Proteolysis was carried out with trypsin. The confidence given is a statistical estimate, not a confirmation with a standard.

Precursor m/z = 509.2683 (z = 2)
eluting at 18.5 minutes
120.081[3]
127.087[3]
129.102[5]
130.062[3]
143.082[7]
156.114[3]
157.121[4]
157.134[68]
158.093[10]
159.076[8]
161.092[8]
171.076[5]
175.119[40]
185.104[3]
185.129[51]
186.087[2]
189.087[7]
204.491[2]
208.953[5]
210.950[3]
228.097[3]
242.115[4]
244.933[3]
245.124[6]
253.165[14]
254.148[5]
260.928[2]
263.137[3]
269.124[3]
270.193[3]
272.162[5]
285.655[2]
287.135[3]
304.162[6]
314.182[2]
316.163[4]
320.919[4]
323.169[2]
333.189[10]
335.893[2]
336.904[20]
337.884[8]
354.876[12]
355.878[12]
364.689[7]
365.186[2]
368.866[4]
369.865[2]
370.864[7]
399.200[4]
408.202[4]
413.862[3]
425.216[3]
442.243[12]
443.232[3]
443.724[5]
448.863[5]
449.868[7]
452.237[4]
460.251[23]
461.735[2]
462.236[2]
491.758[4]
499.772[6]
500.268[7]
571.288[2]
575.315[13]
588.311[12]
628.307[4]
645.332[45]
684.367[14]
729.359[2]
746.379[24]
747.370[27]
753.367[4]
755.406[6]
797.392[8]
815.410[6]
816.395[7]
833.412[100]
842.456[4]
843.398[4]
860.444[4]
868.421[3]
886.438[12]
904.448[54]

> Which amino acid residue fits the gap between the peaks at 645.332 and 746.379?
A difference of 101.047 is observed; it matches threonine (T), residue mass 101.048.

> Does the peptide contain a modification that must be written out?
No.

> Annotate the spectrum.
mz,ion
157.134,a2
158.093,y1-NH3
159.076,int(AS)
161.092,int(ST-CO)
171.076,int(ST-H2O)
175.119,y1
185.129,b2
186.087,int(GQ)
189.087,int(ST)
254.148,b3-H2O
272.162,b3
285.655,y5-H2O++
287.135,y2-NH3
304.162,y2
323.169,y6++
364.689,y7-H2O++
408.202,y8-H2O++
442.243,y4-H2O
443.724,y9-H2O++
460.251,y4
500.268,precursor-H2O++
571.288,y5-NH3
588.311,y5
628.307,y6-NH3
645.332,y6
729.359,y7-NH3
746.379,y7
833.412,y8
886.438,y9-H2O
904.448,y9

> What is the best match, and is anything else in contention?
IASTGQGVER
Reliability: confident
Probably co-isolated: IRGDIEASR, charge 2, m/z 508.78; its peaks: b2 270.193, y3 333.189, y5 575.315, b6 684.367, b7 755.406